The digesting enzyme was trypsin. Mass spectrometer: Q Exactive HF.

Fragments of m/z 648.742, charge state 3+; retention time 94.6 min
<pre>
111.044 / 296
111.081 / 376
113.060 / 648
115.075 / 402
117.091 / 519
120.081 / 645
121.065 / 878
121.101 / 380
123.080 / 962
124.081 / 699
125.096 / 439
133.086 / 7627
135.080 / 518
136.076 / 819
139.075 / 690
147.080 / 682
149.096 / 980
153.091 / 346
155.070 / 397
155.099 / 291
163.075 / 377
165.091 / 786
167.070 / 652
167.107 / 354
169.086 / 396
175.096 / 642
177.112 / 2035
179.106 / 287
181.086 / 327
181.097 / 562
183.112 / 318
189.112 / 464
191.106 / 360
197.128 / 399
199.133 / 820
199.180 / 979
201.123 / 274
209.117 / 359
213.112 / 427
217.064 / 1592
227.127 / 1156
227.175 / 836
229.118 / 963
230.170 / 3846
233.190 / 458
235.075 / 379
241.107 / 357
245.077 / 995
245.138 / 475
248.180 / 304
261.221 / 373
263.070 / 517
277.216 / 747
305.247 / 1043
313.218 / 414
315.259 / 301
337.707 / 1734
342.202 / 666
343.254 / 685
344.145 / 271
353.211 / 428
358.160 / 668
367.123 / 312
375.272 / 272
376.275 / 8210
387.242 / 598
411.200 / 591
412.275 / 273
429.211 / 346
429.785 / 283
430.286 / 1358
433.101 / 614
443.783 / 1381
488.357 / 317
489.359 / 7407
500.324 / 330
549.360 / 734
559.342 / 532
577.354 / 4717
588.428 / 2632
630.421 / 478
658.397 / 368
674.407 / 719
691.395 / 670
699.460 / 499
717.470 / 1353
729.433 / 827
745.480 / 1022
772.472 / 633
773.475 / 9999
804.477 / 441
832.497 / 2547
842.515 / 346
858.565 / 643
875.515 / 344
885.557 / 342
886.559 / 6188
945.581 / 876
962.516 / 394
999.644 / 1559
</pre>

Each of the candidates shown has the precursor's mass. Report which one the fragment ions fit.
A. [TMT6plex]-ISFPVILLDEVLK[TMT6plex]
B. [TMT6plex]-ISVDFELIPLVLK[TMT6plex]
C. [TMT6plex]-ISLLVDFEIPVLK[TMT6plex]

Candidate A.

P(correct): 99%
Assigned peaks:
ion	m/z
y1	376.275
y2	489.359
y3	588.428
y4	717.470
y5	832.497
y6	945.581
b1	343.254
b2	430.286
b3	577.354
b4	674.407
b5	773.475
b6	886.559
b7	999.644
y4-18	699.460
b2-18	412.275
b3-18	559.342
a1	315.259
a3	549.360
a5	745.480
a6	858.565
internal-PV	197.128
internal-IL-28	199.180
internal-LD-28	201.123
internal-IL	227.175
internal-LD	229.118
internal-DE	245.077
internal-LLD	342.202
internal-DEV	344.145
internal-LDE	358.160
immonium F	120.081
cleaved tag	230.170